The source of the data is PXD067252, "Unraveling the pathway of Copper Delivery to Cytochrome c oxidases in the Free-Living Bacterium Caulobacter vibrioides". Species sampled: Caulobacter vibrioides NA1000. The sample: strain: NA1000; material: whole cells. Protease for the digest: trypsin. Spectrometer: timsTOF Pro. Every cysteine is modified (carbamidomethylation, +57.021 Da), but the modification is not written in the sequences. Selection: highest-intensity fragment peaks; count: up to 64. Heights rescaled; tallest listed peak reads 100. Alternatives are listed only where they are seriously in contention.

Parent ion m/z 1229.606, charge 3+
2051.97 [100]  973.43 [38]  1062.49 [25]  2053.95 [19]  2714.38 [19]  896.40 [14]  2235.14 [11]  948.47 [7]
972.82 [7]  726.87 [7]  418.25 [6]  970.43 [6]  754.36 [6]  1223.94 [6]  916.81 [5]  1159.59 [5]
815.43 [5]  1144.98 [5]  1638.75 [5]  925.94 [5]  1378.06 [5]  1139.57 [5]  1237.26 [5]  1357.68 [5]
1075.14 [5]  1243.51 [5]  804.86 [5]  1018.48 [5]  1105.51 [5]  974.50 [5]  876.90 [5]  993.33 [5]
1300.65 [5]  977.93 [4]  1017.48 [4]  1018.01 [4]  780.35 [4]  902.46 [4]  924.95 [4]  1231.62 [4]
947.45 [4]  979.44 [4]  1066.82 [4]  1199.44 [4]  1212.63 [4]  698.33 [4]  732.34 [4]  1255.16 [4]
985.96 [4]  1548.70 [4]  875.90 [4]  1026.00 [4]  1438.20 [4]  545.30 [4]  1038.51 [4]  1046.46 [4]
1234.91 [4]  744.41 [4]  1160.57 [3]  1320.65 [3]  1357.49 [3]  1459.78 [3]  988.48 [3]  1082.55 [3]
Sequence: SSSPPELM[+15.9949]GAPPPSTAPAQDGLLGGPVADASAQAQAQAK
Confidence in the match: 60%
Competing matches: -
Marked peaks:
- y(5), 545.30
- y(7), 744.41
- y(8), 815.43
- y(9), 902.46
- y(12), 1159.59
- y(23)^2+, 1082.55
- y(24), 2235.14
- y(29), 2714.38
- y(29)^2+, 1357.68
- b(7), 698.33
- b(10), 973.43
- y(28)-NH3^2+, 1300.65
- p-NH3^3+, 1223.94